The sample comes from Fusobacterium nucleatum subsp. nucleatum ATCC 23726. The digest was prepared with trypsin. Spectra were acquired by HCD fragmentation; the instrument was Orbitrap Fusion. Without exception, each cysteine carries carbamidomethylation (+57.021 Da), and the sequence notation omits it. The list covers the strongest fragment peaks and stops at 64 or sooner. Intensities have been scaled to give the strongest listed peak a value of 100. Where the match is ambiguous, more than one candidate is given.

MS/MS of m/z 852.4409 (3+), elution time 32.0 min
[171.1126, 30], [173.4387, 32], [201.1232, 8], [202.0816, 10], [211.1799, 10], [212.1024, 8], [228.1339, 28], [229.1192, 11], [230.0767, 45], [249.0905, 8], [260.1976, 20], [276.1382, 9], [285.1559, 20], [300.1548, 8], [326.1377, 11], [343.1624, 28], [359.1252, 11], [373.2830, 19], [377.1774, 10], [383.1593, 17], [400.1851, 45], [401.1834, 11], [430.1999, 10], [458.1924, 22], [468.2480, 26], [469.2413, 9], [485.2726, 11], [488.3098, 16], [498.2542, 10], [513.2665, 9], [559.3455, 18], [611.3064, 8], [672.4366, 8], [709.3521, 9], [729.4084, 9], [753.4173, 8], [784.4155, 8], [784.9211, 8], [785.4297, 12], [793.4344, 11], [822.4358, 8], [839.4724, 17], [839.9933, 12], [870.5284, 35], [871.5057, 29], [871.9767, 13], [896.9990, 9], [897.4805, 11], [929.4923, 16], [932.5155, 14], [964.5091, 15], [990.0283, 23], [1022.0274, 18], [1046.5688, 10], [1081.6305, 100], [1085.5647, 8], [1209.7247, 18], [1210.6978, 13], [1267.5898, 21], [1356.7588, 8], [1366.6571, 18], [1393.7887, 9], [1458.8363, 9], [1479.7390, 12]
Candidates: {"GLNDLDADGVQTM[Oxidation]KPNPTLADLLK": 0.99}
Mods: oxidation on M13; Chemical formula: C109H183N29O39S; Monoisotopic mass: 2554.2949 Da; Explained intensity: 64%; Cleavages seen: 16 of 23; Protein: Fructose-bisphosphate aldolase class 1 (fda, Q8RGH3); Organism: Fusobacterium nucleatum; Measured neutral mass: 2554.301 Da
Marked peaks: 171.1126: b2, 201.1232: int DL-CO, 202.0816: int ND-CO, 212.1024: int PN, 228.1339: int LN, 229.1192: int DL, 230.0767: int ND, 249.0905: int TM[Oxidation], 260.1976: y2, 276.1382: int M[Oxidation]K, 285.1559: b3, 300.1548: int LDA, 343.1624: int LND, 373.2830: y3, 383.1593: b4-NH3, 400.1851: b4, 458.1924: int NDLD, 485.2726: a5, 488.3098: y4, 498.2542: int PTLAD, 513.2665: b5, 559.3455: y5, 672.4366: y6, 729.4084: y13++, 784.9211: y14-NH3++, 785.4297: y14-NH3++ isotope, 793.4344: y14++, 870.5284: y8, 932.5155: y18-CH4SO++, 964.5091: y18++, 990.0283: y19-CH4SO++, 1022.0274: y19++, 1081.6305: y10, 1209.7247: y11, 1356.7588: y12